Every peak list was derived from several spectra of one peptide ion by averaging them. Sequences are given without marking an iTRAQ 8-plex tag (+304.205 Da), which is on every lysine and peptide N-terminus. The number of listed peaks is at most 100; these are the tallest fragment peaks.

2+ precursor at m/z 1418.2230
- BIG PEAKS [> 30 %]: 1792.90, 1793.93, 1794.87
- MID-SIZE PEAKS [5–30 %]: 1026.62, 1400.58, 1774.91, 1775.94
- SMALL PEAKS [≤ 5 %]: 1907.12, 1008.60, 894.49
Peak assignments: {"y15": 1792.90, "y15 M+1": 1793.93, "b7-NH3": 1026.62, "y15-H2O": 1774.91, "y7": 894.49}
Possible peptides:
  QADLPTIPSTLEEELETNPFMR (prob. 60%)

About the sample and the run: The sample was prepared from Arabidopsis thaliana. Peptide fragmentation: CID. Fragment masses are of low resolution, good to about 0.5 m/z.